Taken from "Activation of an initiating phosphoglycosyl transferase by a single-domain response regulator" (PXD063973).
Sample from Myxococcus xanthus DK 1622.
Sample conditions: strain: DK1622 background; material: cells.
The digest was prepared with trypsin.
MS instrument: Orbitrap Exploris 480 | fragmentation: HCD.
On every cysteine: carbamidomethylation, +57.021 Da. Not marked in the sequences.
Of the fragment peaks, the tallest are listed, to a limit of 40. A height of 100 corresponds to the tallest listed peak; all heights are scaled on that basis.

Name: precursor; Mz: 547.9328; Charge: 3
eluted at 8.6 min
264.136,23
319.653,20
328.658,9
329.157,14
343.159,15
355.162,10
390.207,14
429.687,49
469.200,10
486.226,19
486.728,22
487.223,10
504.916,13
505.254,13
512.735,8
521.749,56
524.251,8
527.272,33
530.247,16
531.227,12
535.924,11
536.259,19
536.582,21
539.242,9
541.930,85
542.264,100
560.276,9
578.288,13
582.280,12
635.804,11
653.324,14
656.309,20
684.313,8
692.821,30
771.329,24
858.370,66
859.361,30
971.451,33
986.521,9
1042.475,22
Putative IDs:
1) EKDNIALSDEHNTR, probability 0.99
Elemental formula: C66H108N22O27
Theoretical neutral mass: 1640.7754 Da
Mass error: +0.7 ppm
Intensity explained: 81%
Backbone bonds with an ion: 10 of 13
Protein match: Tetratricopeptide repeat protein (MXAN_4904, Q1D2R2)
Protein positions: 4-17
Precursor neutral mass: 1640.777 Da
Matched peaks:
264.136,23 = y4++
319.653,20 = y5-H2O++
328.658,9 = y5++
329.157,14 = n/a
343.159,15 = DNI internal
355.162,10 = b3-H2O+
390.207,14 = y3+
429.687,49 = y7++
469.200,10 = b4-H2O+
486.226,19 = y8++
486.728,22 = y8++ isotope
487.223,10 = n/a
504.916,13 = y13+++
505.254,13 = y13+++ isotope
512.735,8 = y9-H2O++
521.749,56 = y9++
524.251,8 = n/a
527.272,33 = y4+
530.247,16 = n/a
531.227,12 = n/a
535.924,11 = n/a
536.259,19 = n/a
536.582,21 = n/a
539.242,9 = n/a
541.930,85 = parent-H2O+++
542.264,100 = parent-NH3+++
560.276,9 = n/a
578.288,13 = y10++
582.280,12 = b5-H2O+
635.804,11 = n/a
653.324,14 = b6-H2O+
656.309,20 = y5+
684.313,8 = y12-NH3++
692.821,30 = y12++
771.329,24 = y6+
858.370,66 = y7+
859.361,30 = n/a
971.451,33 = y8+
986.521,9 = n/a
1042.475,22 = y9+